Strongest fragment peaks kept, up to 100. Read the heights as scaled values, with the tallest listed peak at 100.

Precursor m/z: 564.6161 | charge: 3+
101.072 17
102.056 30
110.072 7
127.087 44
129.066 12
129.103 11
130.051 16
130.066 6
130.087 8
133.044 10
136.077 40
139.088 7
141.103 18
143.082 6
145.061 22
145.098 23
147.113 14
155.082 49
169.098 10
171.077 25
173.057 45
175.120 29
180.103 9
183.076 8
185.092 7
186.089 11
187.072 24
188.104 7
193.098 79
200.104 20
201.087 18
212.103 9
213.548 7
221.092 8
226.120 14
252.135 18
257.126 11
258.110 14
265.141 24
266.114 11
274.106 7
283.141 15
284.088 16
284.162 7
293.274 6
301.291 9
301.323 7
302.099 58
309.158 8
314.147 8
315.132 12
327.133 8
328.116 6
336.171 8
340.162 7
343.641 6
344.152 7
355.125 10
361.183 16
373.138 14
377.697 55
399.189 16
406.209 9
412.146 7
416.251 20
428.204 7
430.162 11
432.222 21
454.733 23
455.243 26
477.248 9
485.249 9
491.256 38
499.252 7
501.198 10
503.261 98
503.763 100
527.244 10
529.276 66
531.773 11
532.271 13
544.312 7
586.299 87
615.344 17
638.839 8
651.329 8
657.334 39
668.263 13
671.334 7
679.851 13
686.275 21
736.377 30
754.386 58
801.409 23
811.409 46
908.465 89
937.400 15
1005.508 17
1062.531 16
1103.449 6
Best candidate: GPPGPPGPP(+15.99)GTMGASSGVR 40% or GPPGPPGPPGTM(+15.99)GASSGVR 25% or GPPGPP(+15.99)GPPGTMGASSGVR 20%
The peaks do not settle the modification site.
Measured neutral mass: 1690.826 Da
Annotated peaks (best match): a2 = 127.087; b2 = 155.082; y1 = 175.120; b3 = 252.135; b4 = 309.158; b5 = 406.209; b6-H2O = 485.249; b6 = 503.261; b8 = 657.334

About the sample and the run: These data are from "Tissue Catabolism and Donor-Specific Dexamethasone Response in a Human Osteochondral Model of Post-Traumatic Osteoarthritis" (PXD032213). Derived from Homo sapiens. Proteolysis: trypsin. The instrument was Q Exactive HF-X, and the fragmentation method was HCD.